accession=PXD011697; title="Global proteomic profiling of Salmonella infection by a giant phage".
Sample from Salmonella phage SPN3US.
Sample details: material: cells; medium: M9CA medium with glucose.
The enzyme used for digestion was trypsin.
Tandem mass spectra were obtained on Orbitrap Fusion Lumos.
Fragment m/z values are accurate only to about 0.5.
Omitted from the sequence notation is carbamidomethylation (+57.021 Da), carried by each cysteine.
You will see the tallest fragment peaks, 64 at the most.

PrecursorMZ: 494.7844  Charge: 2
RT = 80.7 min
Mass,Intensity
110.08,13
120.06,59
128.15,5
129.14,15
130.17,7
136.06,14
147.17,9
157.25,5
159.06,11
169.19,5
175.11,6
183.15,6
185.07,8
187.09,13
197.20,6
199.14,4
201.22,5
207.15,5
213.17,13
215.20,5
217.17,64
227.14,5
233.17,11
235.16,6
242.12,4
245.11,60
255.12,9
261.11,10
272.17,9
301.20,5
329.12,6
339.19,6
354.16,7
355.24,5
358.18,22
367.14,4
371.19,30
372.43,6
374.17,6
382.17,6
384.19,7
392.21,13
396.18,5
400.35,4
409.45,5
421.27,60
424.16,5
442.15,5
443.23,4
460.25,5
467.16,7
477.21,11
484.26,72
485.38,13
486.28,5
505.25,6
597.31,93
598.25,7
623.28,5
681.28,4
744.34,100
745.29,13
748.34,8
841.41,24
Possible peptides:
1. FPFLLVD(-h2o)R (prob. 90%)
Mods: dehydration on D7
Theoretical neutral mass: 987.5542 Da
Error: +0.1 ppm
Bonds covered: 7 of 7
Measured neutral mass: 987.554 Da
Stretches of unproven order: none
Fragment assignments: y1 (175.11); a2 (217.17); b2-H2O (227.14); b2 (245.11); y2-NH3 (255.12); y2 (272.17); y3-NH3 (354.16); y3 (371.19); b3-H2O (374.17); b3 (392.21); y7^2+ (421.27); y4-NH3 (467.16); a4 (477.21); y4 (484.26); y4 iso1 (485.38); b4 (505.25); y5 (597.31); y5 iso1 (598.25); y6 (744.34); y6 iso1 (745.29); y7 (841.41)